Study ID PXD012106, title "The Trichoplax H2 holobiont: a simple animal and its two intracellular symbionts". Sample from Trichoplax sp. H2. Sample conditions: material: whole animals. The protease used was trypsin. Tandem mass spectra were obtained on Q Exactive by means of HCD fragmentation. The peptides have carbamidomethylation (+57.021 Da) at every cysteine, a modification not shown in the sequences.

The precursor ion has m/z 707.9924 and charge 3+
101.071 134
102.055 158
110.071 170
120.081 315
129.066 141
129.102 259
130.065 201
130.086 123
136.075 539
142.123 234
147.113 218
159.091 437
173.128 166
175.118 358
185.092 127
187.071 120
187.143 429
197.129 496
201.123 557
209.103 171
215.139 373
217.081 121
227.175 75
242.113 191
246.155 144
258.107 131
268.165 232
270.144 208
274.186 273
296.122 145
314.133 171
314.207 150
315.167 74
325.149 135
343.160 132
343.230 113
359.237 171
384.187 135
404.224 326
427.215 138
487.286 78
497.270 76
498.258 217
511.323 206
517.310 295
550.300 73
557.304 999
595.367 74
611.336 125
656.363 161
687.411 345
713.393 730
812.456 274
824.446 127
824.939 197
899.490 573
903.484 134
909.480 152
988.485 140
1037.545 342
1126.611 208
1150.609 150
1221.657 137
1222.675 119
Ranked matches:
#1 GGESTQEESQWSEGLISAAR [90%]
Modified residues: none | Theoretical neutral mass: 2120.9611 Da | Bond coverage: 6 of 19 | From protein: FERM domain-containing protein (TRIADDRAFT_19795, B3RHY4) | Neutral mass: 2120.955 Da | Stretches of unproven order: G1-W11, S12-E13, G14-L15, S17-A18
Fragment ions: immonium W = 159.091; y1 = 175.118; y7 = 687.411; y4 = 404.224; y5 = 517.310; immonium E = 102.055; y2 = 246.155; y9 = 903.484; immonium Q = 101.071
Likely also present: ITASTPSELAIQENAHVLAR, 3+, precursor 707.71. Ions: b2 = 215.139; y3 = 359.237; y5 = 595.367; y8 = 909.480; y9 = 1037.545; y11 = 1221.657